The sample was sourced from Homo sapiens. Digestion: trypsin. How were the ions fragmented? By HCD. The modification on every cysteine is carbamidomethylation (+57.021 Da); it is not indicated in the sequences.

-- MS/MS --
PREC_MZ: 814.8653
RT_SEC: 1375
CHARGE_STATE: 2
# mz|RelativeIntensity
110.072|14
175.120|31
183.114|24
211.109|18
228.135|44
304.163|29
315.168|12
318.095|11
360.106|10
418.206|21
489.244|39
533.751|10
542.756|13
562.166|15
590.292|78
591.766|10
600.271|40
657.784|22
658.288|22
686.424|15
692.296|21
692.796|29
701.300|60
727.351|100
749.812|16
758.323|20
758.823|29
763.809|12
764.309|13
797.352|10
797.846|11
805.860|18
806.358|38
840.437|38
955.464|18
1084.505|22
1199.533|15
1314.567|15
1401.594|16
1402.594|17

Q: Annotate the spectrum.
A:
175.120	y1
304.163	y2
418.206	y3
489.244	y4
590.292	y5
727.351	y6
840.437	y7
955.464	y8
1084.505	y9
542.756	y9²⁺
1199.533	y10
600.271	y10²⁺
1314.567	y11
657.784	y11²⁺
1401.594	y12
701.300	y12²⁺
758.323	y13²⁺
228.135	b2
315.168	b3
533.751	y9-H2O²⁺
692.296	y12-H2O²⁺
749.812	y13-NH3²⁺
211.109	b2-NH3
805.860	precursor-H2O²⁺
806.358	precursor-NH3²⁺
318.095	internal SN(deam)D
360.106	internal N(deam)DE
110.072	Imm-H
658.288	y11²⁺ M+1
692.796	y12-H2O²⁺ M+1
758.823	y13²⁺ M+1
1402.594	y12 M+1

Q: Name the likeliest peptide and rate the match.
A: LNSN(deam)DEDIHTANER
Confidence in the match: near certain, 99%

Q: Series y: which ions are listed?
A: y1, y2, y3, y4, y5, y6, y7, y8, y9, y10, y11, y12 and y13.